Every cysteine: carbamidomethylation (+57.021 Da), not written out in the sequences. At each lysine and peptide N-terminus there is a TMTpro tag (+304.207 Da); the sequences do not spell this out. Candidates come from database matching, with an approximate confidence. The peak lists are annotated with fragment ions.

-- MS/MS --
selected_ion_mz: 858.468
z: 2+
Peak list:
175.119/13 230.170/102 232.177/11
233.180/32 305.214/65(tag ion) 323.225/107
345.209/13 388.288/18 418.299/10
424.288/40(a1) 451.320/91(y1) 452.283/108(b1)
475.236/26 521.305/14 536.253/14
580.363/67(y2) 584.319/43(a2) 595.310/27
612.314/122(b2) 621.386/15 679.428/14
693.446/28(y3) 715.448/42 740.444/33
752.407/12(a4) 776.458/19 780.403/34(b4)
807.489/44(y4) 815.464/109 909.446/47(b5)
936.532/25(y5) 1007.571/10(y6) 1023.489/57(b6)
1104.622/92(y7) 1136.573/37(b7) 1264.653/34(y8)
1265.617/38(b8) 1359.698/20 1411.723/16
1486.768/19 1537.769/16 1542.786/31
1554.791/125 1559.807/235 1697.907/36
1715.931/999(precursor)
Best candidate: FCPAENIEK
Chance of being right: 0.99
Other contenders: none found
Modifications: only the fixed ones
Chemical formula: C64[13C]14H124N14[15N]4O22S
Calculated monoisotopic mass: 1714.9209 Da
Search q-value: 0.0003
Protein: Mitochondrial-processing peptidase subunit alpha (LOC103049874, A0A9F2WL06)
Protein's organism: Python bivittatus
Order not fixed by the main ion series: none

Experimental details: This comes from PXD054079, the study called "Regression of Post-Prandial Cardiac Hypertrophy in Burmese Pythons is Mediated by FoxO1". organism=Python bivittatus. Recorded for this sample: material: heart ventricle tissue; mixed: pooled feeding timepoints (TMT multiplex). The proteins were cleaved with trypsin. Source instrument: Q Exactive HF-X. These are deconvoluted peaks, so an ion of higher charge, the precursor included, can appear at its 1+ m/z.